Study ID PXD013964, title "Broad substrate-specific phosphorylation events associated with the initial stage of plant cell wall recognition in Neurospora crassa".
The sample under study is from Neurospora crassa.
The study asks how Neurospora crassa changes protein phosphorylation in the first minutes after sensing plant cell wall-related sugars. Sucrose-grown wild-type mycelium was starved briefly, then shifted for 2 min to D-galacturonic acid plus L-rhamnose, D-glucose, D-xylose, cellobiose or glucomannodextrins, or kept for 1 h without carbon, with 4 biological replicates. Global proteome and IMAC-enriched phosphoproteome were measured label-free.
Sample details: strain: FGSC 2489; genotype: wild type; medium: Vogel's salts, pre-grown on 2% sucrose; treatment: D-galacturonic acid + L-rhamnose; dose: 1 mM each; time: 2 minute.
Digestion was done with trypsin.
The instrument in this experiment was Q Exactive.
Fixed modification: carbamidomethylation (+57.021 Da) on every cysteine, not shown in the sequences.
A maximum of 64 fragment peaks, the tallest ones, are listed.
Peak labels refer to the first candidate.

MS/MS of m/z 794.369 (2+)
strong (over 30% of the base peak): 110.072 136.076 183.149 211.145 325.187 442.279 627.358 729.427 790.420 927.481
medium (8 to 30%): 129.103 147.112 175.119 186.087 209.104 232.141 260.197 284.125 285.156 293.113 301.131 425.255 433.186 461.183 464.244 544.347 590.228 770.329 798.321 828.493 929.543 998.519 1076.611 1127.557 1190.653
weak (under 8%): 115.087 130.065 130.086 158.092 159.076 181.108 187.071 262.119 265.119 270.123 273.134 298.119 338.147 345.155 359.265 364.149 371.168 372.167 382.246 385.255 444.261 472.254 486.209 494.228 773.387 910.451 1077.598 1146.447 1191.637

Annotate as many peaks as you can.
175.119 → y1 +R
232.141 → y2 +G
442.279 → y4 +PL
627.358 → y6 +GQ
790.420 → y7 +Y
927.481 → y8 +H
464.244 → y8^2+
998.519 → y9 +A
1127.557 → y10 +E
298.119 → b2 +[Gln->pyro-Glu]-QW
461.183 → b3 +Y
590.228 → b4 +E
798.321 → b6 +AH
158.092 → y1-NH3
425.255 → y4-NH3
910.451 → y8-NH3
270.123 → a2
433.186 → a3
770.329 → a6
181.108 → internal AH-CO
183.149 → internal PL-CO
186.087 → internal GQ
209.104 → internal AH
211.145 → internal PL
265.119 → internal YE-CO
273.134 → internal HY-CO
293.113 → internal YE
301.131 → internal HY
338.147 → internal EAH
364.149 → internal YEA
372.167 → internal AHY
486.209 → internal HYGQ
110.072 → imm(H)
136.076 → imm(Y)

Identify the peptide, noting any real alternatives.
[Gln->pyro-Glu]-QWYEAHYGQPLGR
Est. probability: 0.99

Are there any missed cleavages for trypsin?
The peptide contains none.

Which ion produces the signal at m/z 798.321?
That's b6 at m/z 798.321, in other words the first 6 residues (QWYEAH), charge 1+.